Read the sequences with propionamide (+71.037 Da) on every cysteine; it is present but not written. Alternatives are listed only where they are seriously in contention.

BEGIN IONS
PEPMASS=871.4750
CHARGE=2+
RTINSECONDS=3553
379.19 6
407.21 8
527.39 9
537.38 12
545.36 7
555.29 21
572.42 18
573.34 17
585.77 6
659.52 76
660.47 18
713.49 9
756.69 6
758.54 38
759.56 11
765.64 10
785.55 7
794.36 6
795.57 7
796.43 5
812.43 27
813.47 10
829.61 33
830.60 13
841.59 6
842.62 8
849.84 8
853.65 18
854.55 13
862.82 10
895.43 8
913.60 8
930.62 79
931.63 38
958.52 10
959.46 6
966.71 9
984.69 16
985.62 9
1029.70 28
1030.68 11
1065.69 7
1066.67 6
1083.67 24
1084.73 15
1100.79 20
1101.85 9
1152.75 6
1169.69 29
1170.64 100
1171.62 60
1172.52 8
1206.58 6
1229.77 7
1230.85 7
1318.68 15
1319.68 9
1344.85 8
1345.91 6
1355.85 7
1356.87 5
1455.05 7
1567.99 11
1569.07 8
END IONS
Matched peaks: y5 (572.42) | y6 +S (659.52) | y7 +V (758.54) | y8 +A (829.61) | y9 +T (930.62) | y10 +V (1029.70) | y11 +A (1100.79) | y12 +E (1229.77) | y13 +D (1344.85) | y15 2+ +GQ (765.64) | b7 (713.49) | b8 +V (812.43) | b10 +TA (984.69) | b11 +V (1083.67) | b12 +S (1170.64) | b14 +NA (1355.85) | b16 +VI (1567.99) | b8-H2O (794.36) | b8-NH3 (795.57) | b11-H2O (1065.69) | b12-H2O (1152.75) | b9 or y9-NH3 (913.60) | parent-H2O 2+ (862.82) | y6 isotope (660.47) | y7 isotope (759.56) | b8 isotope (813.47) | y8 isotope (830.60) | y9 isotope (931.63) | b10 isotope (985.62) | y10 isotope (1030.68) | b11 isotope (1084.73) | y11 isotope (1101.85) | b12 isotope (1171.62) | y12 isotope (1230.85) | y13 isotope (1345.91) | b14 isotope (1356.87) | b16 isotope (1569.07)
ID: VIGQDEAVTAVSNAVIR
How sure: very high, 99%
Formula: C74H128N22O26
Cleavages seen: 12 of 16
Source protein: Chaperone protein ClpB (clpB, Q187Y8)
Protein's organism: Clostridioides difficile

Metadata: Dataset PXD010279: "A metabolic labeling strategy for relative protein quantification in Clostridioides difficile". Source species: Clostridioides difficile 630. Experimental condition: strain: 630Δerm; material: cells; extract: cytosolic protein fraction; medium: brain heart infusion (BHI) complex medium; time: late exponential phase; internal standard: 15N-labelled cells grown on 15N-CDCM. The protease here was trypsin. Instrument used: LTQ Orbitrap Velos. Fragmentation used: CID. Fragment m/z values are accurate only to about 0.5.